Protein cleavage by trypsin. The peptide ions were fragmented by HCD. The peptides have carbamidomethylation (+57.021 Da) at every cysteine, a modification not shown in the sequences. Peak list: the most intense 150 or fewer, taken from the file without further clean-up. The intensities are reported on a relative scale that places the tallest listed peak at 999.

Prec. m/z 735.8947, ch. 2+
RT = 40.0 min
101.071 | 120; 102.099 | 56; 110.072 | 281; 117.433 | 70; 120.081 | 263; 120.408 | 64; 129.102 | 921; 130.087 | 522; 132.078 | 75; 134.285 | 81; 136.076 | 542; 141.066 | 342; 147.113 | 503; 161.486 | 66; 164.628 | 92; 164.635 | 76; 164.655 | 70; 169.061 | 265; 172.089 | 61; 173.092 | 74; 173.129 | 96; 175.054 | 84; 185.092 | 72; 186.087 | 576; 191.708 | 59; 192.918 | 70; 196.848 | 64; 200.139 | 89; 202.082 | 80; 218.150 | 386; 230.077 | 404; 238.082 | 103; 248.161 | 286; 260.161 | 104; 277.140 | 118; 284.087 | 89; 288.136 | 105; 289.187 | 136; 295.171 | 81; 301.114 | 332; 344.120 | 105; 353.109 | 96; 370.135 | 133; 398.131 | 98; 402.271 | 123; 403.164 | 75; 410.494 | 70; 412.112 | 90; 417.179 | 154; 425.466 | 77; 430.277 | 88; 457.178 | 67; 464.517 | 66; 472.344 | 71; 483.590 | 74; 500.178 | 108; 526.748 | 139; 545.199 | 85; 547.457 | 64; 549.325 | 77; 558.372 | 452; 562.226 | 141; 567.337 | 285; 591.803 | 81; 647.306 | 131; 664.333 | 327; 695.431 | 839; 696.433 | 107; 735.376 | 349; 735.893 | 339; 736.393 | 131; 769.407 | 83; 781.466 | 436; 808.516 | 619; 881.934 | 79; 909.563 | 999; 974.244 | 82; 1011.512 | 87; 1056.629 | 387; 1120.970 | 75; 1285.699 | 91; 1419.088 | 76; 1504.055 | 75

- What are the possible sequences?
  ANDNFTIHRLAAK
Estimated probability: 99%

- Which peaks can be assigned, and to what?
  y1 = 147.113 | y2 = 218.150 | y3 = 289.187 | y4 = 402.271 | y5 = 558.372 | y6 = 695.431 | y7 = 808.516 | y8 = 909.563 | y9 = 1056.629 | y11 = 1285.699 | b2 = 186.087 | b3 = 301.114 | b5 = 562.226 | b10++ = 591.803 | y1-H2O = 129.102 | y1-NH3 = 130.087 | y2-H2O = 200.139 | b2-NH3 = 169.061 | b3-NH3 = 284.087 | b4-NH3 = 398.131 | b5-NH3 = 545.199 | b9-NH3++ = 526.748 | precursor++ = 735.893 | int ND-CO = 202.082 | int ND = 230.077 | int NDN = 344.120 | H immonium = 110.072 | F immonium = 120.081 | y6 isotope = 696.433 | precursor++ isotope = 736.393

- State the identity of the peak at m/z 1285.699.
  What appears at m/z 1285.699 is y11, namely the last 11 residues (DNFTIHRLAAK), charge 1+.

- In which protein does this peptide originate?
  von Willebrand factor A domain-containing protein 5A (Vwa5a, Q99KC8), residues 539 to 551.

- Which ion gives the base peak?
  m/z 909.563: y8, the last 8 residues (TIHRLAAK), charge 1+.